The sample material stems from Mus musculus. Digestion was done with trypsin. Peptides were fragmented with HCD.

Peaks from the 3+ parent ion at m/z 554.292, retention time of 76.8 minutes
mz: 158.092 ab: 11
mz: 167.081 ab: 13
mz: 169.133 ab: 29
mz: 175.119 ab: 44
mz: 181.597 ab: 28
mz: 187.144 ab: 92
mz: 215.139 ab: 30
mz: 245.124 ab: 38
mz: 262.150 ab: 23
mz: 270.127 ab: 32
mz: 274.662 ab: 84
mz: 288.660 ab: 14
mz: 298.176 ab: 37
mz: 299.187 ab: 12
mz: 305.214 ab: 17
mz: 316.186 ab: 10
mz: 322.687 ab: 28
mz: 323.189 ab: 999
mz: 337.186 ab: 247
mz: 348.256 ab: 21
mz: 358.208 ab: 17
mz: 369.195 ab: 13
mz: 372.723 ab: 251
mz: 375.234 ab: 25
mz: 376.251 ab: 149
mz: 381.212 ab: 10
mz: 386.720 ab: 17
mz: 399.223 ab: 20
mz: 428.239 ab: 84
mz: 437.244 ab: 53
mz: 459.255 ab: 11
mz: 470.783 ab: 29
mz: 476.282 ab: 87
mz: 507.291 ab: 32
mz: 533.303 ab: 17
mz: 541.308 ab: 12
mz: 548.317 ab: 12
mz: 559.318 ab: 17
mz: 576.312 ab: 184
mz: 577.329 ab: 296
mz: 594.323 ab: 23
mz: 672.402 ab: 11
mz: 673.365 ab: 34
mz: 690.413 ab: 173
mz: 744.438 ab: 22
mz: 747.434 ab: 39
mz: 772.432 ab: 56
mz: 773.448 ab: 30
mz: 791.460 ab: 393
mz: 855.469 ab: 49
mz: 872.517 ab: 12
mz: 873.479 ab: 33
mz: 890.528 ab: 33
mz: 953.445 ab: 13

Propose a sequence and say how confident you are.
(+304.21)-AMS(+79.97)PVTITTISR
Posterior probability: 99%

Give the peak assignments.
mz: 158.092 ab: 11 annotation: y1-NH3+
mz: 167.081 ab: 13 annotation: n/a
mz: 169.133 ab: 29 annotation: n/a
mz: 175.119 ab: 44 annotation: y1+
mz: 181.597 ab: 28 annotation: n/a
mz: 187.144 ab: 92 annotation: internal-TI-CO
mz: 215.139 ab: 30 annotation: internal-TI
mz: 245.124 ab: 38 annotation: y2-NH3+
mz: 262.150 ab: 23 annotation: y2+
mz: 270.127 ab: 32 annotation: n/a
mz: 274.662 ab: 84 annotation: n/a
mz: 288.660 ab: 14 annotation: n/a
mz: 298.176 ab: 37 annotation: internal-PVT
mz: 299.187 ab: 12 annotation: n/a
mz: 305.214 ab: 17 annotation: tag ion
mz: 316.186 ab: 10 annotation: internal-TIT
mz: 322.687 ab: 28 annotation: n/a
mz: 323.189 ab: 999 annotation: n/a
mz: 337.186 ab: 247 annotation: n/a
mz: 348.256 ab: 21 annotation: a1+
mz: 358.208 ab: 17 annotation: y3-NH3+
mz: 369.195 ab: 13 annotation: n/a
mz: 372.723 ab: 251 annotation: n/a
mz: 375.234 ab: 25 annotation: y3+
mz: 376.251 ab: 149 annotation: b1+
mz: 381.212 ab: 10 annotation: n/a
mz: 386.720 ab: 17 annotation: n/a
mz: 399.223 ab: 20 annotation: n/a
mz: 428.239 ab: 84 annotation: n/a
mz: 437.244 ab: 53 annotation: n/a
mz: 459.255 ab: 11 annotation: y4-NH3+
mz: 470.783 ab: 29 annotation: n/a
mz: 476.282 ab: 87 annotation: y4+
mz: 507.291 ab: 32 annotation: b2+
mz: 533.303 ab: 17 annotation: n/a
mz: 541.308 ab: 12 annotation: n/a
mz: 548.317 ab: 12 annotation: n/a
mz: 559.318 ab: 17 annotation: y5-H2O+
mz: 576.312 ab: 184 annotation: b3-H3PO4+
mz: 577.329 ab: 296 annotation: y5+
mz: 594.323 ab: 23 annotation: y11-H3PO4++
mz: 672.402 ab: 11 annotation: y6-H2O+
mz: 673.365 ab: 34 annotation: b4-H3PO4+
mz: 690.413 ab: 173 annotation: y6+
mz: 744.438 ab: 22 annotation: n/a
mz: 747.434 ab: 39 annotation: n/a
mz: 772.432 ab: 56 annotation: b5-H3PO4+
mz: 773.448 ab: 30 annotation: y7-H2O+
mz: 791.460 ab: 393 annotation: y7+
mz: 855.469 ab: 49 annotation: n/a
mz: 872.517 ab: 12 annotation: y8-H2O+
mz: 873.479 ab: 33 annotation: b6-H3PO4+
mz: 890.528 ab: 33 annotation: y8+
mz: 953.445 ab: 13 annotation: b6-H2O+

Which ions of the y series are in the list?
y1, y2, y3, y4, y5, y6, y7 and y8.

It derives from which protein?
Filamin-A-interacting protein 1 (Filip1, Q9CS72), residues 977 to 988.